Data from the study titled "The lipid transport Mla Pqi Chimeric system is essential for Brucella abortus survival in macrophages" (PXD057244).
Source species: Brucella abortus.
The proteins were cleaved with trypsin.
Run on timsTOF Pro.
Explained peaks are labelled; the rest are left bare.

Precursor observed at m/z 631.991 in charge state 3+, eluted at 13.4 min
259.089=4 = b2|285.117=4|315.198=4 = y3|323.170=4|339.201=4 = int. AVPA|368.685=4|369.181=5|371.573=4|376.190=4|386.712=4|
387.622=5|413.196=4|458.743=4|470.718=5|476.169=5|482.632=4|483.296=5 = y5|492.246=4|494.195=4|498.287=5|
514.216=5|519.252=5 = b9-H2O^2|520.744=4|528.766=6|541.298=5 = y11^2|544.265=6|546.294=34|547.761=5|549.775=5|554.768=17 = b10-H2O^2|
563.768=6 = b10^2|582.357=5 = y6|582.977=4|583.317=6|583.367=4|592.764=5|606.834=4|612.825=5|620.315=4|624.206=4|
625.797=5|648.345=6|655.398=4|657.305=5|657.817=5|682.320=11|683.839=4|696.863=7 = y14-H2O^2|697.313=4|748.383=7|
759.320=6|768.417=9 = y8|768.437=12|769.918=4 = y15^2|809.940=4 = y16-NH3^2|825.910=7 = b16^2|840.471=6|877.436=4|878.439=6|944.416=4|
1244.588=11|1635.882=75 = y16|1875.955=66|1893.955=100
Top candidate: EEPKAEENKADAVPAAPK [90%]
Modifications: none
Formula: C81H132N22O30
Protein: Pyruvate dehydrogenase E1 component subunit beta (pdhB, Q57D11)
Organism: Brucella abortus
Measured neutral mass: 1892.951 Da
Residues whose order the peaks leave open: K4-E7, N8-A10, D11-A12, P14-A15, P17-K18